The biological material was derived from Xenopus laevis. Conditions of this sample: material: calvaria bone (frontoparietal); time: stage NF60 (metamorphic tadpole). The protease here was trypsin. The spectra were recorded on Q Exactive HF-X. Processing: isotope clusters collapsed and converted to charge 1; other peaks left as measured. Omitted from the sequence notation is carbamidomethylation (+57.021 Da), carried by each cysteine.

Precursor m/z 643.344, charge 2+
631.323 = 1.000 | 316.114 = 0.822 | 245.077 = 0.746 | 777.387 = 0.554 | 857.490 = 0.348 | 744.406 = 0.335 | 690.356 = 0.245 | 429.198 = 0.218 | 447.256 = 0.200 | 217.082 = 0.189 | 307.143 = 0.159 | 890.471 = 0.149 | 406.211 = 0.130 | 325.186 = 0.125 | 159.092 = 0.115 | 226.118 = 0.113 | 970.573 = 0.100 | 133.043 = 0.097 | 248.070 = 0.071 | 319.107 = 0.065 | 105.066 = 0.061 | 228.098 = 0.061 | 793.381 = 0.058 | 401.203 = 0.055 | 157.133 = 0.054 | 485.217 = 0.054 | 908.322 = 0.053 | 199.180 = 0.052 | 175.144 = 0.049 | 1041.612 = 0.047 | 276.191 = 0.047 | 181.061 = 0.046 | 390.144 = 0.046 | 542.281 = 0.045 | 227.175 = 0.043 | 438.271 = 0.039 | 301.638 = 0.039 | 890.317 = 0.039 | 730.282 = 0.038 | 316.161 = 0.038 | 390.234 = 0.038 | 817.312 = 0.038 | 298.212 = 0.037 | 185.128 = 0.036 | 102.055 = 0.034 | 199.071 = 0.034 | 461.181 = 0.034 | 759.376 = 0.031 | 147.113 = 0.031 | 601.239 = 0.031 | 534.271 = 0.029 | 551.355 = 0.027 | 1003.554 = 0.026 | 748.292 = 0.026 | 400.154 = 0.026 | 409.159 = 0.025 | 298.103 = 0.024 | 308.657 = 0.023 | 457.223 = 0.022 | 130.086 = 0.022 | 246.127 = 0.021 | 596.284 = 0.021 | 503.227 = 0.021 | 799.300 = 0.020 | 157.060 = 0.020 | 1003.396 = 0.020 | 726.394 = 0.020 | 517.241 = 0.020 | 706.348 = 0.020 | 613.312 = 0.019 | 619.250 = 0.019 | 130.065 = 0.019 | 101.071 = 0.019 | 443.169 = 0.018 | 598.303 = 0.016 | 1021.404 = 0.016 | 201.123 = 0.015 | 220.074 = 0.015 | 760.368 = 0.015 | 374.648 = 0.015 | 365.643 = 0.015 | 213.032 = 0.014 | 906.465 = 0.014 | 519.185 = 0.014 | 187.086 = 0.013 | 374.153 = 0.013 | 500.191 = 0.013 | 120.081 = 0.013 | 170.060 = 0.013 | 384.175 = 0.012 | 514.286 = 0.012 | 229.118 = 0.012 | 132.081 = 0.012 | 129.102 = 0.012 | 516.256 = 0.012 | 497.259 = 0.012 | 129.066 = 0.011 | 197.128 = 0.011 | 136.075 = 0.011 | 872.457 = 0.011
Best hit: DEAIILPQVCK [99%]
Elemental formula: C56H96N14O18S
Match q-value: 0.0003
Observed mass: 1284.673 Da
Order taken from the database: D1-E2
Fragment annotation: 101.071 is imm(Q) | 102.055 is imm(E) | 129.102 is y1-H2O | 130.086 is y1-NH3 | 133.043 is imm(C(cam)) | 147.113 is y1 | 157.133 is int. AI-CO | 185.128 is int. AI | 199.180 is int. II-CO | 217.082 is a2 | 226.118 is int. PQ | 227.175 is int. II | 245.077 is b2 | 298.103 is b3-H2O | 298.212 is int. AII | 307.143 is y2 | 316.114 is b3 | 316.161 is y5^2 | 325.186 is int. PQV | 401.203 is a4 | 406.211 is y3 | 429.198 is b4 | 438.271 is int. LPQV | 485.217 is int. PQVC | 514.286 is a5 | 516.256 is y4-H2O | 517.241 is y4-NH3 | 534.271 is y4 | 542.281 is b5 | 631.323 is y5 | 744.406 is y6 | 857.490 is y7 | 970.573 is y8 | 1041.612 is y9